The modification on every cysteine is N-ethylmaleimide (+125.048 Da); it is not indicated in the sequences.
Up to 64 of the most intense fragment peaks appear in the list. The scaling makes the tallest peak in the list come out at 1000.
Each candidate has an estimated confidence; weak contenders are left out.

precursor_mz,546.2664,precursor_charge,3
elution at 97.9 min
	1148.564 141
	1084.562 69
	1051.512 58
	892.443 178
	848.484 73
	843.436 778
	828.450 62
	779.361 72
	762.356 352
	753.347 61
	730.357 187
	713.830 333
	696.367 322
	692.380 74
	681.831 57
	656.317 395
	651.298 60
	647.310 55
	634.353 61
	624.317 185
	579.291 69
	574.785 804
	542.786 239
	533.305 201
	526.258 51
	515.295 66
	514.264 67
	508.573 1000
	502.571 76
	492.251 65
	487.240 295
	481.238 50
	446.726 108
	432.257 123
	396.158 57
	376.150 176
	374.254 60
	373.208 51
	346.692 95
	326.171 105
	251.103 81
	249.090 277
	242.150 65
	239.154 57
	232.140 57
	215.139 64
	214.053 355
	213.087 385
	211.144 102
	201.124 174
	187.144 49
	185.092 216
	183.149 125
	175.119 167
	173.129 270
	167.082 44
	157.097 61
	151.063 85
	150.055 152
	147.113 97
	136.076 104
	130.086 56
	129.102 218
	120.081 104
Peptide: LPDYPTEEIM[+15.9949]KER
Estimated probability: 0.99
Modified residues: oxidation on M10 | Theoretical neutral mass: 1635.7814 Da | Backbone bonds with an ion: 9 of 12 | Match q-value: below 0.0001 | Organism: Drosophila melanogaster | Precursor neutral mass: 1635.777 Da
Annotation: {"136.076": "Imm-Y", "175.119": "y1", "183.149": "a2", "211.144": "b2", "326.171": "b3", "346.692": "y5++", "376.150": "internal PDY", "432.257": "y3", "508.573": "y12+++", "515.295": "y4-CH4SO", "526.258": "y8++", "542.786": "y9-CH4SO++", "574.785": "y9++", "579.291": "y4", "624.317": "y10-CH4SO++", "647.310": "y10-H2O++", "656.317": "y10++", "681.831": "y11-CH4SO++", "692.380": "y5", "713.830": "y11++", "730.357": "y12-CH4SO++", "753.347": "y12-H2O++", "762.356": "y12++", "1051.512": "y8", "1084.562": "y9-CH4SO", "1148.564": "y9"}

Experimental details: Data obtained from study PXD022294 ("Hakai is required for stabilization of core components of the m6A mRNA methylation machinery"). The sample derives from Drosophila melanogaster. Sample conditions: strain: S2R+; material: cells; genotype: control knockdown (lacZ dsRNA). Enzyme: trypsin. Note that the data were acquired on Q Exactive Plus with HCD fragmentation.